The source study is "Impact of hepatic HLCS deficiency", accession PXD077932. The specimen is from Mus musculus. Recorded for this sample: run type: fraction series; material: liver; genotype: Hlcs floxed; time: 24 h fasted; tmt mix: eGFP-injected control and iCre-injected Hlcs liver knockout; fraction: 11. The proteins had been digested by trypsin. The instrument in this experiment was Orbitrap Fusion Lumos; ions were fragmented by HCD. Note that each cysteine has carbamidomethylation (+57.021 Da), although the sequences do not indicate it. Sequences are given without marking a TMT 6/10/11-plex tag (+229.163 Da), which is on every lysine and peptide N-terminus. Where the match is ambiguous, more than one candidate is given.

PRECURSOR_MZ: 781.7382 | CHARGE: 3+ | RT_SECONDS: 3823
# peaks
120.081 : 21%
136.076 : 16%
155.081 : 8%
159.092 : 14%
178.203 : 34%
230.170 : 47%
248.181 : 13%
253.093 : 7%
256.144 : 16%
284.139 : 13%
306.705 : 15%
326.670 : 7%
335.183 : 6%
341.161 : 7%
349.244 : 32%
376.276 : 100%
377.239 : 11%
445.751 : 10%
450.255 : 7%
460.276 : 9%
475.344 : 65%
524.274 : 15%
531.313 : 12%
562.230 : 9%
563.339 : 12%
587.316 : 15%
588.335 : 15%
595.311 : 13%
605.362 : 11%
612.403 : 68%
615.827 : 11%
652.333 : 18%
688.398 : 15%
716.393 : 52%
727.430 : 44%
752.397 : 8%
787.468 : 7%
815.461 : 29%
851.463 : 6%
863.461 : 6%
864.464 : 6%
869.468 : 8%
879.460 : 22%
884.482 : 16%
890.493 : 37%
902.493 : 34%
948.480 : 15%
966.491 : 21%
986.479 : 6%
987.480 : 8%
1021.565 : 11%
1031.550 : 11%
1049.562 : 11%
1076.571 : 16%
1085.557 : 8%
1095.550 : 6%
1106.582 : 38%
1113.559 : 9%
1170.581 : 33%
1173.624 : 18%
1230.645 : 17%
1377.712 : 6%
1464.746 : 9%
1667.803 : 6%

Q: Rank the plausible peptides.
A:
1) FM(+15.99)AGQVSFGPWYDHVK (99%)

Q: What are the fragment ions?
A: 376.276 = y1+; 475.344 = y2+; 612.403 = y3+; 306.705 = y3++; 727.430 = y4+; 890.493 = y5+; 445.751 = y5++; 1076.571 = y6+; 1173.624 = y7+; 587.316 = y7++; 1230.645 = y8+; 615.827 = y8++; 1377.712 = y9+; 1464.746 = y10+; 377.239 = b1+; 524.274 = b2+; 595.311 = b3+; 652.333 = b4+; 879.460 = b6+; 966.491 = b7+; 1113.559 = b8+; 1170.581 = b9+; 460.276 = b2-CH4SO+; 531.313 = b3-CH4SO+; 588.335 = b4-CH4SO+; 716.393 = b5-CH4SO+; 815.461 = b6-CH4SO+; 902.493 = b7-CH4SO+; 948.480 = b7-H2O+; 1049.562 = b8-CH4SO+; 1095.550 = b8-H2O+; 1106.582 = b9-CH4SO+; 1667.803 = b13-CH4SO+; 349.244 = a1+; 851.463 = a6+; 155.081 = int. GP; 253.093 = int. DH; 256.144 = int. PW-CO; 284.139 = int. PW; 341.161 = int. GPW; 562.230 = int. PWYD; 120.081 = F immonium; 136.076 = Y immonium; 159.092 = W immonium; 230.170 = intact tag

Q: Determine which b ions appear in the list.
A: b1, b2, b3, b4, b6, b7, b8 and b9.

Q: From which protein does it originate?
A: Sulfotransferase 1 family member D1 (Sult1d1, Q3UZZ6), residues 162 to 177.

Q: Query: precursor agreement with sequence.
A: The calculated m/z is 781.7381, so the error is +0.2 ppm.

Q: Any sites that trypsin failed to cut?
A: It has none.